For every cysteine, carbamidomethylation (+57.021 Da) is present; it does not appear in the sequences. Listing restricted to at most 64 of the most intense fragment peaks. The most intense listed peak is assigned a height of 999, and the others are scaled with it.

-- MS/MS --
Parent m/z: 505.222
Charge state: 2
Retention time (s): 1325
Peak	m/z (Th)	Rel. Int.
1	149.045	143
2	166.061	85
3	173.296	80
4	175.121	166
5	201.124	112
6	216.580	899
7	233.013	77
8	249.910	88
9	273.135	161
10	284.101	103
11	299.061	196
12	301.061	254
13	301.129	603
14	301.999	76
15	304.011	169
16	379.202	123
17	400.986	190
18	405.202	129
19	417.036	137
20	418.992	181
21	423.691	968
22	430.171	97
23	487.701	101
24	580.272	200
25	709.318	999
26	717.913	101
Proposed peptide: YHEEFER
Match confidence: 95%
Elemental formula: C45H60N12O15; Cleavages seen: 4 of 6; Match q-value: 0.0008; Organism: Danio rerio; Neutral mass: 1008.429 Da
Fragment ions:
709.318	y5
423.691	y6^2
301.129	b2
580.272	y4
175.121	y1
273.135	a2
430.171	b3

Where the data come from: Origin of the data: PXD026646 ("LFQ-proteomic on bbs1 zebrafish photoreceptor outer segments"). The sample analysed here came from Danio rerio. Sample details: material: photoreceptor outer segments (retina); genotype: bbs1 knockout; time: adult, 5 months; extract: sucrose gradient enriched outer segments. The proteins had been digested by trypsin. The fragmentation method was HCD, and the measurements were made on Q Exactive HF.